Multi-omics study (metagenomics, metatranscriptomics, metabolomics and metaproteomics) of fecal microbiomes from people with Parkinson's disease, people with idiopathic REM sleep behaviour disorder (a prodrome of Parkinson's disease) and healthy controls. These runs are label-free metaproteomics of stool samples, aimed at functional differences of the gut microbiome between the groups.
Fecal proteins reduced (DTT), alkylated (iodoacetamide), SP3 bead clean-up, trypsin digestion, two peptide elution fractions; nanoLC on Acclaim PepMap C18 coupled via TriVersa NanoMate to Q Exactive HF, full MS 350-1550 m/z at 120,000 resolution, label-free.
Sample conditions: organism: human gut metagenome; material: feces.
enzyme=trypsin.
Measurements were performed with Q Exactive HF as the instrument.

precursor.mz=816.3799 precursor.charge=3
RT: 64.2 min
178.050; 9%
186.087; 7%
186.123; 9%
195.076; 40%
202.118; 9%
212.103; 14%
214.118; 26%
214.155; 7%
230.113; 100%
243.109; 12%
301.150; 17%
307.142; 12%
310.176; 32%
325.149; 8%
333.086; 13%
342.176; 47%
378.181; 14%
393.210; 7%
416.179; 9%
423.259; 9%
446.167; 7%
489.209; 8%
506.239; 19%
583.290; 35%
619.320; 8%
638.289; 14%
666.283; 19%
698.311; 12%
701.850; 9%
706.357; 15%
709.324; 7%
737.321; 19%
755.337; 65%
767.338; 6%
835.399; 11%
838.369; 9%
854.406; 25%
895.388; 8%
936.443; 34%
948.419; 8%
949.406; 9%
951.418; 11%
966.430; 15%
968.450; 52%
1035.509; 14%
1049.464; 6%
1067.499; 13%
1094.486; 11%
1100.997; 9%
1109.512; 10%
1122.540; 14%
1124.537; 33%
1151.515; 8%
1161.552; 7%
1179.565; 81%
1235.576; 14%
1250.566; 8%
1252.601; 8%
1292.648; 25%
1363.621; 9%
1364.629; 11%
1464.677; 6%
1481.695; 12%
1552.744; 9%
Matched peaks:
310.176  y2
423.259  y3
583.290  y4
698.311  y5
755.337  y6
854.406  y7
968.450  y8
1124.537  y10
1252.601  y11
1481.695  y13
1552.744  y14
1109.512  y20^2
230.113  b2
301.150  b3
416.179  b4
895.388  b8
966.430  b9
737.321  y6-H2O
951.418  y8-NH3
1235.576  y11-NH3
1363.621  y12-NH3
1464.677  y13-NH3
1100.997  y20-NH3^2
212.103  b2-H2O
948.419  b9-H2O
949.406  b9-NH3
1049.464  b10-H2O
202.118  a2
186.087  internal QG
186.123  internal VN-CO
214.118  internal VN
333.086  internal GDC(+57.02)
446.167  internal GDC(+57.02)L
1364.629  y12-NH3 iso1
What it could be: {"TQADLDNHATQQGVNVGDC(+57.02)LYK": "99%"}
Modified residues: carbamidomethylation on C19 | Precursor mass error: -0.2 ppm | Explained intensity: 56% | Cleavages seen: 14 of 21 | Observed mass: 2446.118 Da | Residues whose order the peaks leave open: T1-Q2, L5-H8, T10-Q11, G13-V14, Y21-K22